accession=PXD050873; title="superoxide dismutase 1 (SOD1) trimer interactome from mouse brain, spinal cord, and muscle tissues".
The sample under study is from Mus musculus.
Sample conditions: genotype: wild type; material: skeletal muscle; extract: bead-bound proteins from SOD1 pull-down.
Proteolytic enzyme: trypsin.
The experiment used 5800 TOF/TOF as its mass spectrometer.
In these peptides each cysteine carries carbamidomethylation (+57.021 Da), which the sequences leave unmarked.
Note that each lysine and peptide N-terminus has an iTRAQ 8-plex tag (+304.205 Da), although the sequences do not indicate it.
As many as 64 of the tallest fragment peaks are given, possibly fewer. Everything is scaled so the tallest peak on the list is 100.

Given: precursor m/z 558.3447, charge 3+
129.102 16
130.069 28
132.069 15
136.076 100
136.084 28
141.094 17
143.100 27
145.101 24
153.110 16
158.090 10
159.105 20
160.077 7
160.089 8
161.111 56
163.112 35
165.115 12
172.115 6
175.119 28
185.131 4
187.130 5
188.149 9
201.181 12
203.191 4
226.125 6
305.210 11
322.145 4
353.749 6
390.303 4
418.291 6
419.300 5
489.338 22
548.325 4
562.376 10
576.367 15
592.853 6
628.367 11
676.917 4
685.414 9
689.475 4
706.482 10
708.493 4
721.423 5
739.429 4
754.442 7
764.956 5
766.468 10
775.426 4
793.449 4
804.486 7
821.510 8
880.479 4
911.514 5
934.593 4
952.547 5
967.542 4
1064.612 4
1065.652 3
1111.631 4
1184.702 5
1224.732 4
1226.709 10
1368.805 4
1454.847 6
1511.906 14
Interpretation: LASYLDKVR
Match confidence: almost certain, 99%
Modifications: only the fixed ones | Calculated mass: 1672.0133 Da | Mass error: -0.6 ppm | Matched intensity: 35% | Backbone bonds with an ion: 7 of 8 | Order taken from the database: K7-V8
Fragment ions:
y(1): 175.119
y(3): 706.482
y(3)++: 353.749
y(4): 821.510
y(5): 934.593
y(7): 1184.702
y(7)++: 592.853
y(8)++: 628.367
b(1): 418.291
b(2): 489.338
b(3): 576.367
b(4): 739.429
b(6): 967.542
y(1)-NH3: 158.090
y(4)-NH3: 804.486
b(4)-H2O: 721.423
a(1): 390.303
imm(Y): 136.076
intact tag: 305.210